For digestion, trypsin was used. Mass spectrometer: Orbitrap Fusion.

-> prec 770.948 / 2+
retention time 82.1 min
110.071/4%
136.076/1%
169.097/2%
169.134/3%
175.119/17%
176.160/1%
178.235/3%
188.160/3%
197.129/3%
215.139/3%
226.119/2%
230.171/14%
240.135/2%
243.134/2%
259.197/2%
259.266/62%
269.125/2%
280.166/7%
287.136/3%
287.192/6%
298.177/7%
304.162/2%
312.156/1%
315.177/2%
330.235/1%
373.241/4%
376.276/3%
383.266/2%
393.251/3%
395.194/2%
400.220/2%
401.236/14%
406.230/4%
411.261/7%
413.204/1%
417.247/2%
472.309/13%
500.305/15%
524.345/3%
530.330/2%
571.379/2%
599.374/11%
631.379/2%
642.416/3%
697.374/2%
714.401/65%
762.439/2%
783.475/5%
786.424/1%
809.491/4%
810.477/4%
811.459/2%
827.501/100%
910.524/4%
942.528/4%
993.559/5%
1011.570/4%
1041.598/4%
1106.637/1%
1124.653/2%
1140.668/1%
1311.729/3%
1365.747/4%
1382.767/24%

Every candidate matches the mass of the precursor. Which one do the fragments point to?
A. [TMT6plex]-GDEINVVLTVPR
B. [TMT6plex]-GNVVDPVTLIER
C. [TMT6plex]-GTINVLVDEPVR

The answer is B. Matched b and y ions: 2 for A, 18 for B and 3 for C.

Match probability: 99%
Peak labels:
* 827.501 = y7
* 714.401 = b5
* 175.119 = y1
* 500.305 = b3
* 230.171 = tag ion
* 401.236 = b2
* 472.309 = a3
* 599.374 = b4
* 298.177 = internal-PVT
* 280.166 = internal-PVT-H2O
* 411.261 = internal-PVTL
* 287.192 = b1
* 993.559 = b8-H2O
* 810.477 = y7-NH3
* 942.528 = y8
* 910.524 = b7
* 1011.570 = b8
* 809.491 = y7-H2O
* 1041.598 = y9
* 373.241 = a2
* 215.139 = internal-TL
* 197.129 = internal-PV
* 169.134 = internal-PV-CO
* 287.136 = y2-NH3
* 524.345 = internal-PVTLI
* 631.379 = y5
* 400.220 = y3-NH3
* 304.162 = y2
* 1124.653 = b9
* 571.379 = a4
* 697.374 = b5-NH3
* 530.330 = y4
* 811.459 = b6
* 762.439 = prec-NH3^2
* 259.197 = a1
* 243.134 = internal-IE
* 417.247 = y3
* 1140.668 = y10
* 312.156 = internal-VDP
* 1106.637 = b9-H2O
* 413.204 = internal-DPVT